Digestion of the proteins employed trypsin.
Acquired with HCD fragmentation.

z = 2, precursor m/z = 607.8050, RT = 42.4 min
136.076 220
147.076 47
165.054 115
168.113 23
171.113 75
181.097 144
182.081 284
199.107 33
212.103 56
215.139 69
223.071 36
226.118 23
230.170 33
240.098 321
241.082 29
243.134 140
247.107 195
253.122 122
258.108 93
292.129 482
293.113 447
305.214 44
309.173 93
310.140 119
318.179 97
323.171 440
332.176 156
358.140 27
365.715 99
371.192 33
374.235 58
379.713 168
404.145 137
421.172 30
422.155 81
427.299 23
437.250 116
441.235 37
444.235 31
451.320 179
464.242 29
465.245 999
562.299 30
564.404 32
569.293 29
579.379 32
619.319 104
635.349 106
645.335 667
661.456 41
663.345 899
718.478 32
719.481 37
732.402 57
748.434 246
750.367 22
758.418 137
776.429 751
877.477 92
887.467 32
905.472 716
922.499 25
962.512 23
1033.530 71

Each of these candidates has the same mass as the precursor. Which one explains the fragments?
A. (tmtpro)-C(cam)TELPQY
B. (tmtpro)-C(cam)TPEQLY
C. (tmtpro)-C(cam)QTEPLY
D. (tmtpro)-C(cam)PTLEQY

Option D.

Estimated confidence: confident
Explained peaks:
ion	m/z
immonium Y	136.076
internal PT-28	171.113
internal PT-18	181.097
y1	182.081
internal PT	199.107
internal TL	215.139
internal EQ-18	240.098
internal LE	243.134
internal EQ	258.108
y2-18	292.129
y2-17	293.113
intact tag	305.214
y2	310.140
internal LEQ	371.192
y3-18	421.172
y3-17	422.155
a1	437.250
internal PTLE	441.235
b1	465.245
b2	562.299
internal PTLEQ	569.293
a3	635.349
b3-18	645.335
b3	663.345
a4	748.434
y6	750.367
b4-18	758.418
b4	776.429
a5	877.477
b5-18	887.467
b5	905.472
b6	1033.530